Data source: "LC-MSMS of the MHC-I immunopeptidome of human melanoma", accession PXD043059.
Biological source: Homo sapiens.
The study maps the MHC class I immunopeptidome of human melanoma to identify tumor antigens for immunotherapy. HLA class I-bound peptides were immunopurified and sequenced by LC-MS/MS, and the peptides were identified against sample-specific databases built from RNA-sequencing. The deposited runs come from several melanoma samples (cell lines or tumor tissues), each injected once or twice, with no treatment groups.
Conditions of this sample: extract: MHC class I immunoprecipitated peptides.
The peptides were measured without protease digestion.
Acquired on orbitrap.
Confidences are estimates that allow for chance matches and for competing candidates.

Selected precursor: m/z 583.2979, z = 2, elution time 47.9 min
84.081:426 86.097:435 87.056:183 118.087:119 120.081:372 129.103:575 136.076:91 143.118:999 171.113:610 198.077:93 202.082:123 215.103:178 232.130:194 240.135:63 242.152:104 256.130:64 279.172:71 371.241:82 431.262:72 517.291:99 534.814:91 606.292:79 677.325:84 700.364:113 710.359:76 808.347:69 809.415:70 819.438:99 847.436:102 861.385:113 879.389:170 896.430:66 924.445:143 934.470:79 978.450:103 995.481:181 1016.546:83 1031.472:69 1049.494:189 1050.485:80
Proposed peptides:
1. GLASKENFSNV, probability 0.99
Modifications: none
Formula: C50H80N14O18
Error: +3.2 ppm
Share of listed intensity explained: 65%
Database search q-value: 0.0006
Protein's organism: Homo sapiens
Precursor neutral mass: 1164.581 Da
Residues the ladder does not order: G1-L2, S4-N7
Ions assigned: 118.09: y1, 232.13: y2, 924.45: y8, 995.48: y9, 171.11: b2, 242.15: b3, 700.36: b7, 847.44: b8, 934.47: b9, 215.10: y2-NH3, 978.45: y9-NH3, 143.12: a2, 819.44: a8, 202.08: int. SN, 84.08: K-NH3 immonium, 86.10: L/I immonium, 87.06: N immonium, 120.08: F immonium